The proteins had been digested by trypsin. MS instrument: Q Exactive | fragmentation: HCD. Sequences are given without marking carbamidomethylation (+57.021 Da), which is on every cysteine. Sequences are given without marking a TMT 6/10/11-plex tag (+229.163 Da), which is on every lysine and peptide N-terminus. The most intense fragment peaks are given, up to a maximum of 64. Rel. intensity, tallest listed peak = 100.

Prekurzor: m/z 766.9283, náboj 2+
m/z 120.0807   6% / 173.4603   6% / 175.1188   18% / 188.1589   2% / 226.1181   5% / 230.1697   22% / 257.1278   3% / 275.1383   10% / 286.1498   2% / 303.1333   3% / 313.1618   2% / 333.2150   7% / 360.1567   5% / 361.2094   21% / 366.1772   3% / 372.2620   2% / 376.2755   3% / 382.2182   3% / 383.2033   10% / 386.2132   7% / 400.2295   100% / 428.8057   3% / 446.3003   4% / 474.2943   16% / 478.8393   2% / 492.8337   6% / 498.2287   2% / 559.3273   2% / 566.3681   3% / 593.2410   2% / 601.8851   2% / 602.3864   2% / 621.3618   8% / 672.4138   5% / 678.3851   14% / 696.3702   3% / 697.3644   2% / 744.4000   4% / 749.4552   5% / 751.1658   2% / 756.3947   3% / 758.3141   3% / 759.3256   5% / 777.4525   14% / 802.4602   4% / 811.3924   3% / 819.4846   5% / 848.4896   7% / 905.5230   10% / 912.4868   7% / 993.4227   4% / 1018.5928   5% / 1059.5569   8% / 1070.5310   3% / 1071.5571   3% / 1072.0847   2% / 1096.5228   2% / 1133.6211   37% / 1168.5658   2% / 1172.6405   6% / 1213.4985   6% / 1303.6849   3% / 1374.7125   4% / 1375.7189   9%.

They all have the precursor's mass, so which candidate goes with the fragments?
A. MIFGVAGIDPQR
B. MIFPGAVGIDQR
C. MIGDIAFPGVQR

A (MIFGVAGIDPQR). b and y ions that find a matching peak: 14 for A, 7 for B and 5 for C.

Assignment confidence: confident
What each peak is: 400.23 -> y3, 1133.62 -> b9, 230.17 -> intact tag, 361.21 -> b1, 175.12 -> y1, 474.29 -> b2, 777.45 -> b5, 678.39 -> b4, 383.20 -> y3-NH3, 621.36 -> b3, 1059.56 -> y10, 848.49 -> b6, 912.49 -> y9, 333.22 -> a1, 120.08 -> imm F, 1172.64 -> y11, 749.46 -> a5, 1018.59 -> b8, 226.12 -> PQ internal, 446.30 -> a2, 756.39 -> y7, 382.22 -> y3-H2O, 498.23 -> y4-NH3, 286.15 -> y2-NH3